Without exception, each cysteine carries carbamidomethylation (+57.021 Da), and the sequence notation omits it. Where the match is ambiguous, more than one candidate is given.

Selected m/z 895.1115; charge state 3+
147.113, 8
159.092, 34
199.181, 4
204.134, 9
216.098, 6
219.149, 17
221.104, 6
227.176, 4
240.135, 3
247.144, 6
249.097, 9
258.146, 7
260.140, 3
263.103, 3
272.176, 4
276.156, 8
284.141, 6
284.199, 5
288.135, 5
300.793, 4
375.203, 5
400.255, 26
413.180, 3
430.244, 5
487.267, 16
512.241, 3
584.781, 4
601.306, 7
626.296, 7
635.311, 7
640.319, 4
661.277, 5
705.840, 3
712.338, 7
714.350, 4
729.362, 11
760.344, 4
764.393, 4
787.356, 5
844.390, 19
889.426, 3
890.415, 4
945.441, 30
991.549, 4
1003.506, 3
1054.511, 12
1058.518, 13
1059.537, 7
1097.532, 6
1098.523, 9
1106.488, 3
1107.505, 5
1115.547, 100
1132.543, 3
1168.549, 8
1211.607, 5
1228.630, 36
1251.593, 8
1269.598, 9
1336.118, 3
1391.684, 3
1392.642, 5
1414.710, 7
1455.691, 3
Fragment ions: 147.113: y(1), 159.092: imm W, 216.098: internal NT, 219.149: a(2), 247.144: b(2), 260.140: internal TW-CO, 284.141: internal PW, 284.199: internal IGL, 288.135: internal TW, 375.203: b(3), 430.244: y(3), 487.267: y(4), 584.781: b(10)²⁺, 601.306: y(5), 626.296: b(11)-H2O²⁺, 635.311: b(11)²⁺, 640.319: b(5), 712.338: y(6)-NH3, 729.362: y(6), 787.356: b(6), 889.426: precursor-NH3³⁺, 945.441: y(8), 1054.511: b(9), 1058.518: y(9), 1097.532: y(10)-H2O, 1098.523: y(10)-NH3, 1115.547: y(10), 1168.549: b(10), 1211.607: y(11)-NH3, 1228.630: y(11), 1251.593: b(11)-H2O, 1269.598: b(11), 1391.684: b(12)-CH4SO, 1414.710: y(12), 1455.691: b(12)
Candidates: {"FVQQHM[Oxidation]GPLNTWIGLTDQNGPWK": "99%"}
Mods: oxidation on M6 | Chemical formula: C122H179N33O34S | Precursor error: +4.2 ppm | Share of listed intensity explained: 71% | Cleavages seen: 16 of 22 | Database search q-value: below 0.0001 | Neutral mass: 2682.313 Da

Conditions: Derived from Rattus norvegicus. Liver homogenized in sodium deoxycholate buffer, reduced/alkylated (TCEP, chloroacetamide), trypsin digested, SDB-RPS StageTip cleanup; nanoLC C18 120 min gradient, Q Exactive HF-X DDA top20 HCD positive mode; MaxQuant LFQ. Sample conditions: strain: Sprague-Dawley; material: liver; treatment: none (standard diet alone); dose: 0 mg/kg body weight; medium: standard diet; time: 12 weeks. The sample was digested using trypsin. Peptides were fragmented with HCD.